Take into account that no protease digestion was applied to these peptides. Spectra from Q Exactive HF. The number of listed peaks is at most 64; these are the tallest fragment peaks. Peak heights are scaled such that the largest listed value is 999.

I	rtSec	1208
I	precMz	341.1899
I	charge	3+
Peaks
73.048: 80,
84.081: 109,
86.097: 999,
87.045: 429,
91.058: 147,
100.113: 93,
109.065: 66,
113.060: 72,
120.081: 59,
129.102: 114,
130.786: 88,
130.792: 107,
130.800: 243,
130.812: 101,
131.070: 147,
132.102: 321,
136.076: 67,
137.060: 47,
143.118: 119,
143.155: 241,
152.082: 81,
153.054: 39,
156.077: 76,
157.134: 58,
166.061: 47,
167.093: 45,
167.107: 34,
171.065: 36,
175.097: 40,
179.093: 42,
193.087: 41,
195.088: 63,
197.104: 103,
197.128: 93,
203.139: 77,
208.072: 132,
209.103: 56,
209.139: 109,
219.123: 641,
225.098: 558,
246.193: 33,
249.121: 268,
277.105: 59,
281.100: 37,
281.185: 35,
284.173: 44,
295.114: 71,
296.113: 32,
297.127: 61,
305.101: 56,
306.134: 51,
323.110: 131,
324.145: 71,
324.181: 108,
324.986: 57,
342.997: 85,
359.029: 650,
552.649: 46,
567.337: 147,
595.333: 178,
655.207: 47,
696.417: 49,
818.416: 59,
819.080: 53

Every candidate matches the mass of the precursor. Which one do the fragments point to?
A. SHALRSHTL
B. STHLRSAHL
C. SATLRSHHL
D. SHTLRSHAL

SHTLRSHAL, labeled D. Match counts for b and y ions: 2 for A, 3 for B, 1 for C and 5 for D.

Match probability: 0.98
Marked peaks: {"y1": 132.10, "y2": 203.14, "y6": 696.42, "b2": 225.10, "b5": 595.33, "a2": 197.10, "a5": 567.34, "imm(L/I)": 86.10}